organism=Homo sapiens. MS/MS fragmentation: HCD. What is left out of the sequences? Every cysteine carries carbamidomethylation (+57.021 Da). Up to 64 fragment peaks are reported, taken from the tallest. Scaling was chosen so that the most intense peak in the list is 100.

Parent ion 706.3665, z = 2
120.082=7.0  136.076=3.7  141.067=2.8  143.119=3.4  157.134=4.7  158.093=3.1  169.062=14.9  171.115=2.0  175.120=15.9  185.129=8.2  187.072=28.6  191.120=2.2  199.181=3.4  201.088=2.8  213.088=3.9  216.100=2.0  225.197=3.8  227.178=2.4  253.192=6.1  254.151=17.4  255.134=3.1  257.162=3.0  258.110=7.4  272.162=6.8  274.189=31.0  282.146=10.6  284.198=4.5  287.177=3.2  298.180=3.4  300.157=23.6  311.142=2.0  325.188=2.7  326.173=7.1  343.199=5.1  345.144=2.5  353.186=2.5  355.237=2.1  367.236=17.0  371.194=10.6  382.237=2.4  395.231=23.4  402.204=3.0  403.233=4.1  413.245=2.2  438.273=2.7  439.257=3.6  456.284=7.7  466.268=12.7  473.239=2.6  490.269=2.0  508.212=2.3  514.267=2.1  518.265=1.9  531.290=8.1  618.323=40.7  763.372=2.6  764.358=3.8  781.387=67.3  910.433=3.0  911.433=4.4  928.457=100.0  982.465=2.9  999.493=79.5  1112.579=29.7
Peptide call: EGILAFYSQEVR (very strong, 99%)
Elemental formula: C64H98N16O20
Precursor mass error: +2.9 ppm
Matched intensity: 82%
Bond coverage: 10 of 11
From protein: Uridine-cytidine kinase 2 (UCK2, Q9BZX2)
Protein's organism: Homo sapiens
Order taken from the database: E1-G2
Peak identities: y(7) 928.457 | y(8) 999.493 | y(6) 781.387 | y(5) 618.323 | y(2) 274.189 | y(9) 1112.579 | b(2) 187.072 | b(3) 300.157 | b(4)-H2O 395.231 | y(1) 175.120 | b(2)-H2O 169.062 | b(5)-H2O 466.268 | b(3)-H2O 282.146 | internal LA 185.129 | y(4) 531.290 | internal QE 258.110 | imm. F 120.082 | a(3) 272.162 | internal LA-CO 157.134 | internal GIL 284.198 | y(7)-NH3 911.433 | y(3) 403.233 | y(6)-NH3 764.358 | imm. Y 136.076 | internal IL-CO 199.181 | internal GI-CO 143.119 | y(1)-NH3 158.093 | y(2)-NH3 257.162 | y(8)-NH3 982.465 | y(6)-H2O 763.372 | internal SQE 345.144 | internal IL 227.178 | b(4) 413.245 | internal GILA 355.237 | y(4)-NH3 514.267 | internal GI 171.115 | internal SQ 216.100 | internal FY 311.142